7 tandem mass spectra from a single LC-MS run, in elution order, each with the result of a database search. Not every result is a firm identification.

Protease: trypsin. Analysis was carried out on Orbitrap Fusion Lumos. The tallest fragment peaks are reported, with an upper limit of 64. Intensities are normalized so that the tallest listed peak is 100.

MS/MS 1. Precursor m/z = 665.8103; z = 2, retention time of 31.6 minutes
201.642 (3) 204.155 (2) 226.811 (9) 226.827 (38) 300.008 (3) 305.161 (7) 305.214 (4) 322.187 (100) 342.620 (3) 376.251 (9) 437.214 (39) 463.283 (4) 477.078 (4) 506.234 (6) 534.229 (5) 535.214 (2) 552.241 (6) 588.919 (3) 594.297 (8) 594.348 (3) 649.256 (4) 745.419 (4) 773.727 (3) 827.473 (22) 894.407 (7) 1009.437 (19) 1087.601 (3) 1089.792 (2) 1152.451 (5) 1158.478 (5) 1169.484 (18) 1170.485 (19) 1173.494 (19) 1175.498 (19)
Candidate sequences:
  (+304.21)-ASSDNN(+0.98)DFR [secure]
Precursor mass error: -4.6 ppm
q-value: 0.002
Ion assignments: y2 322.187, y3 437.214, y4 552.241, b1 376.251, b2 463.283, b6 894.407, b7 1009.437, y2-NH3 305.161, y4-H2O 534.229, y4-NH3 535.214, y5-NH3 649.256, cleaved tag 305.214

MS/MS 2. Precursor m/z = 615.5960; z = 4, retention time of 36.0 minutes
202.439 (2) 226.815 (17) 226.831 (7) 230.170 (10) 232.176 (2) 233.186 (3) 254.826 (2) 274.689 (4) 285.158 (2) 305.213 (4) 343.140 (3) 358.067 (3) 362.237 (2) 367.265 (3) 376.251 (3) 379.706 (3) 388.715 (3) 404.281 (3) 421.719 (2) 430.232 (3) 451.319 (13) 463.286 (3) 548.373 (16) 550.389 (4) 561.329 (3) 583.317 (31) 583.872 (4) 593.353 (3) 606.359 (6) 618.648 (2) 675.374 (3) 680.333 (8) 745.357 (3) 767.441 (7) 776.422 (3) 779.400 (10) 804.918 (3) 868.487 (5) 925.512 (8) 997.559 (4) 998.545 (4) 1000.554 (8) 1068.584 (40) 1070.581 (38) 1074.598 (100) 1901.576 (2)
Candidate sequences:
  (+304.21)-AAGGNTTSGSK(+304.21)GQN(+0.98)APK(+304.21) [uncertain]
  (+304.21)-AAGGNTTSGSK(+304.21)GQ(+0.98)NAPK(+304.21) [outside chance]
Ion assignments for the leading candidate: y1 451.319, y2 548.373, y2²⁺ 274.689, b1 376.251, b4 561.329, b5 675.374, b6 776.422, cleaved tag 305.213

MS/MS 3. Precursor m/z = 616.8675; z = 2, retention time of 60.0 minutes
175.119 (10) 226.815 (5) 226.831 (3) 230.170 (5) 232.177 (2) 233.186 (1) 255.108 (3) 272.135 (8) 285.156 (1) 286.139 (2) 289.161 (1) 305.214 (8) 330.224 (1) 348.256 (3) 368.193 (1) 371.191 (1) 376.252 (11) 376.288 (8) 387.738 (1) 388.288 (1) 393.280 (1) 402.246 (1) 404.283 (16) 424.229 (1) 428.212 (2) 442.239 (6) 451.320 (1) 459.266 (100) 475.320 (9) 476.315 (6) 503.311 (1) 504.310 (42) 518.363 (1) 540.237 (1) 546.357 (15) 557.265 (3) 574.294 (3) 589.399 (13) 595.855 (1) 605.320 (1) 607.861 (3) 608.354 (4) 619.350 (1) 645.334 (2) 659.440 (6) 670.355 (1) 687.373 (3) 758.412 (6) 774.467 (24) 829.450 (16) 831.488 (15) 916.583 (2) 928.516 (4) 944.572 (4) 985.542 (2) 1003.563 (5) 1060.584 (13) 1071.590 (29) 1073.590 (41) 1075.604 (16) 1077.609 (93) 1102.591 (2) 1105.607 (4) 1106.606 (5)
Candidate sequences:
  (+304.21)-VAALN(+0.98)GLNR [secure]
Precursor mass error: -0.4 ppm
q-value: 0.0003
Ion assignments: y1 175.119, y2 289.161, y3 402.246, y4 459.266, y5 574.294, y6 687.373, y7 758.412, y8 829.450, b1 404.283, b2 475.320, b3 546.357, b4 659.440, b5 774.467, b6 831.488, b7 944.572, y2-NH3 272.135, y4-NH3 442.239, y5-NH3 557.265, y6-NH3 670.355, a1 376.288, a3 518.363, a7 916.583, precursor-H2O²⁺ 607.861, precursor-NH3²⁺ 608.354, GLN internal 285.156, LN(+0.98)G internal 286.139, AALN(+0.98) internal 371.191, cleaved tag 305.214

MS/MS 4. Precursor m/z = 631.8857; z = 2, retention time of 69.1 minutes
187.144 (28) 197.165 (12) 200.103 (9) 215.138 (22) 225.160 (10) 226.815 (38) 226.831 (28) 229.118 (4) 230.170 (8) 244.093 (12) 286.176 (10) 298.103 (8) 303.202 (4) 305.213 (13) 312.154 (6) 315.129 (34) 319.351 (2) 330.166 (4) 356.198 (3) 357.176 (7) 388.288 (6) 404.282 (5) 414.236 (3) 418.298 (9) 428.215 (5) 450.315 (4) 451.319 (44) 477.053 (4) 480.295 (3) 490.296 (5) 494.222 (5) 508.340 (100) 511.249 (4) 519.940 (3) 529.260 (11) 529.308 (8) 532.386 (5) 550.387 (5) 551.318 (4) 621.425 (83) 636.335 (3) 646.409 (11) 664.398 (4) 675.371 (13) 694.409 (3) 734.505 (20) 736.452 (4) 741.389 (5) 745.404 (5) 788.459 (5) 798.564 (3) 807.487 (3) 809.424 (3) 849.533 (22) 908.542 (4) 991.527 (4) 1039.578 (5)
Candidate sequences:
  TLAQDILGK(+304.21) [secure]
Precursor mass error: +0.2 ppm
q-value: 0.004
Ion assignments: y1 451.319, y2 508.340, y3 621.425, y4 734.505, y5 849.533, b2 215.138, b3 286.176, b4 414.236, b5 529.260, y6-H2O²⁺ 480.295, b5-H2O 511.249, a2 187.144, AQ internal 200.103, DI internal 229.118, QD internal 244.093, AQD internal 315.129, QDI internal 357.176, LAQD internal 428.215, cleaved tag 305.213

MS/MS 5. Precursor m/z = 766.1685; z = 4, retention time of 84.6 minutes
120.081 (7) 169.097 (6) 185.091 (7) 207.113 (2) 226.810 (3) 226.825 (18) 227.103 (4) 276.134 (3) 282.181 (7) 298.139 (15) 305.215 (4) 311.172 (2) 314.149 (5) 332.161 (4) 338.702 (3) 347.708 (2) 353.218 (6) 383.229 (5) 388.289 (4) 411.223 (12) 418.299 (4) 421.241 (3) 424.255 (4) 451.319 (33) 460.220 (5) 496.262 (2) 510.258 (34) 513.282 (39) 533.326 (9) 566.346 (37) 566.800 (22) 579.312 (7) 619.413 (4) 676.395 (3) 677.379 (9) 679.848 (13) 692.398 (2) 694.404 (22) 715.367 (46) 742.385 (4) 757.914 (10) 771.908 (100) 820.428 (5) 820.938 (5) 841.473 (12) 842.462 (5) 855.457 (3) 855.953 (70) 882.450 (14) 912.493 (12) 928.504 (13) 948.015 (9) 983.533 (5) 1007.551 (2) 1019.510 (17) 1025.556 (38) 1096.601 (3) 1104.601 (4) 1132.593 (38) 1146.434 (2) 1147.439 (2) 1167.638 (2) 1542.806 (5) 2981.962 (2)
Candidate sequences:
  (+304.21)-LN(+0.98)GYEHIPEALPALAAAPSFQDK(+304.21) [secure]
Precursor mass error: +1.0 ppm
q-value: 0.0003
Source protein: Phenylalanine--tRNA ligase beta subunit (pheT, Q6MMJ1)
Residues: 472-494
Ion assignments: y1 451.319, y2 566.346, y3 694.404, y3²⁺ 347.708, y4 841.473, y4²⁺ 421.241, y5 928.504, y6 1025.556, y6²⁺ 513.282, y7 1096.601, y8 1167.638, b1 418.299, b2 533.326, b5 882.450, b6 1019.510, b6²⁺ 510.258, b7 1132.593, b7²⁺ 566.800, b9²⁺ 679.848, b10²⁺ 715.367, b11 1542.806, b11²⁺ 771.908, b12²⁺ 820.428, b13²⁺ 855.953, b14²⁺ 912.493, b15²⁺ 948.015, b16²⁺ 983.533, y3-H2O 676.395, y3-NH3 677.379, y3-H2O²⁺ 338.702, y6-H2O 1007.551, a7 1104.601, PA internal 169.097, PS internal 185.091, PE internal 227.103, FQ internal 276.134, ALP internal 282.181, PEA internal 298.139, AAAP internal 311.172, PSF-H2O internal 314.149, PSF internal 332.161, ALPA internal 353.218, IPEA internal 411.223, PALAA internal 424.255, PSFQ internal 460.220, PEALPA internal 579.312, imm F 120.081, cleaved tag 305.215

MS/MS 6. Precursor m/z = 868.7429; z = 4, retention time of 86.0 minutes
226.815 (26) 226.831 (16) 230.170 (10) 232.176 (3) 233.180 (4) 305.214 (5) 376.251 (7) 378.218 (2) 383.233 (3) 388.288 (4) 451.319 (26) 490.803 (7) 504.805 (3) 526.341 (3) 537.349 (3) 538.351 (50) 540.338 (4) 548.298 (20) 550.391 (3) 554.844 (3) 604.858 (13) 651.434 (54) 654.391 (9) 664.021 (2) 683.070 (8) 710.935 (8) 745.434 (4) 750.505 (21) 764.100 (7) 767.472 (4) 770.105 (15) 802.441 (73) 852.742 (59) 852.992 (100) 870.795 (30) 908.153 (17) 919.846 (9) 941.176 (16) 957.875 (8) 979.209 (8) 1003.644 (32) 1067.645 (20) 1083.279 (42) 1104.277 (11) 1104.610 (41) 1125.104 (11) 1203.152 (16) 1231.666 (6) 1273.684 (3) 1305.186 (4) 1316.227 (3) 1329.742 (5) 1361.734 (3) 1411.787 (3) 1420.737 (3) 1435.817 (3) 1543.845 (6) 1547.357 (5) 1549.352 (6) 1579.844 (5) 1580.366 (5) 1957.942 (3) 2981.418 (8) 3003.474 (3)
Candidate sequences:
  (+304.21)-AGDK(+304.21)VEVLIDRIENEN(+0.98)GM(+15.99)IVLSK(+304.21) [probable]
  (+304.21)-AGDK(+304.21)VEVLIDRIEN(+0.98)ENGM(+15.99)IVLSK(+304.21) [outside chance]
The doubt is over which residue is modified.
Precursor mass error: -1.5 ppm
Source protein: Small ribosomal subunit protein bS1 (rpsA, Q6MP05)
Residues: 98-120
Ion assignments for the leading candidate: y1 451.319, y2 538.351, y3 651.434, y4 750.505, y7 1067.645, b1 376.251, b3 548.298, b4²⁺ 490.803, b5²⁺ 540.338, b6²⁺ 604.858, b7²⁺ 654.391, b8²⁺ 710.935, b9²⁺ 767.472, b13³⁺ 683.070, b15³⁺ 764.100, b16²⁺ 1203.152, b16³⁺ 802.441, b17²⁺ 1231.666, b18²⁺ 1305.186, b19²⁺ 1361.734, b19³⁺ 908.153, b20³⁺ 941.176, y7-CH4SO 1003.644, precursor-CH4SO⁴⁺ 852.742, cleaved tag 305.214, precursor-CH4SO⁴⁺ M+1 852.992

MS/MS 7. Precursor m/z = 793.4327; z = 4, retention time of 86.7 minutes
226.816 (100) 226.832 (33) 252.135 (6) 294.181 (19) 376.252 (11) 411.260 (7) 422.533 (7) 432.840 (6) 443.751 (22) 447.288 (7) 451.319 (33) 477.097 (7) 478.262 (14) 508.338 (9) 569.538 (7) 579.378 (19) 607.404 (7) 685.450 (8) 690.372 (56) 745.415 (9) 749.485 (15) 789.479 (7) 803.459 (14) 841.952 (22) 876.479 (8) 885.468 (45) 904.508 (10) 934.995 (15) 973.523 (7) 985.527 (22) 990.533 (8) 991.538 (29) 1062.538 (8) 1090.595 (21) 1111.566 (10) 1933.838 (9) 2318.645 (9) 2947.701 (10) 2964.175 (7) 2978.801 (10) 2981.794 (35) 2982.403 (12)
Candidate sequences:
  (+304.21)-AAAGDLTSPITVSGADAIGQLADGIQK(+304.21) + a sodium ion in place of a proton (+21.982 Da) (site open) [probable]
Source protein: Methyl-accepting chemotaxis protein (mcpA, Q6MJE7)
Residues: 431-457
Ion assignments: y1 451.319, y2 579.378, y4 749.485, y5²⁺ 443.751, y14²⁺ 841.952, y15²⁺ 885.468, y17²⁺ 985.527, y19²⁺ 1090.595, b1 376.252, b2 447.288, b5 690.372, b6 803.459, b7 904.508, b8 991.538, b8-H2O 973.523, PITV internal 411.260